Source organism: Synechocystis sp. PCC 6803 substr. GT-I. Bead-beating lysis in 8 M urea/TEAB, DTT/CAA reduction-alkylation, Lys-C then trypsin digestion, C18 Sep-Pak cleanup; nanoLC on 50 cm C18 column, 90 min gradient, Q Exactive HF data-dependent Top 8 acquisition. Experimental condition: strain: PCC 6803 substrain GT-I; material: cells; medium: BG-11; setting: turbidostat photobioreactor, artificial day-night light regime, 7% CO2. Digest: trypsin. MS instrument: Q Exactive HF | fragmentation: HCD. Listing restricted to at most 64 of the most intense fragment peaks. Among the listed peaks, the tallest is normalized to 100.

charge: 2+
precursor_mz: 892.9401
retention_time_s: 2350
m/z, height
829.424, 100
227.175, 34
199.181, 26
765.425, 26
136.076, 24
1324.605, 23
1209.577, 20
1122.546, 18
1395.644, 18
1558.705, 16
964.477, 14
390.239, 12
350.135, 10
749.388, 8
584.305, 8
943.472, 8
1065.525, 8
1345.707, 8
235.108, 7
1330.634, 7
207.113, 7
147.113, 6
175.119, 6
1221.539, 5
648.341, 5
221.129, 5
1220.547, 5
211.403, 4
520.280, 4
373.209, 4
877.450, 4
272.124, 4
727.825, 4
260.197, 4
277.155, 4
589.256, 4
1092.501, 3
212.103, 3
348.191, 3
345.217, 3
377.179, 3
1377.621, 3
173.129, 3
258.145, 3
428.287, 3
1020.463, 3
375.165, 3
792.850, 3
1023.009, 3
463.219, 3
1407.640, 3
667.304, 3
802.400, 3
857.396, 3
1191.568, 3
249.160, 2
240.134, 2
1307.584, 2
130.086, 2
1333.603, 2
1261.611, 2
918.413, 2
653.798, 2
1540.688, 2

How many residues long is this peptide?
16 residues in total.

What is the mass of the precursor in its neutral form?
1783.866 Da; that is (m/z − 1.00728) times 2.

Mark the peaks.
147.113,y1 +K
260.197,y2 +L
520.280,y4 +EM
648.341,y5 +Q
749.388,y6 +T
877.450,y7 +Q
964.477,y8 +S
1065.525,y9 +T
1122.546,y10 +G
1209.577,y11 +S
1324.605,y12 +D
1395.644,y13 +A
1558.705,y14 +Y
227.175,b2 +IL
390.239,b3 +Y
130.086,y1-NH3
1191.568,y11-H2O
1307.584,y12-NH3
653.798,y12-H2O 2+
1540.688,y14-H2O
1377.621,b13-NH3
199.181,a2
207.113,internal-YA-CO
235.108,internal-YA
249.160,internal-LY-CO
277.155,internal-LY
348.191,internal-LYA
350.135,internal-YAD
463.219,internal-LYAD
136.076,imm Y

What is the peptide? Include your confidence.
ILYADSGTSQTQEMLK
Posterior probability: 0.99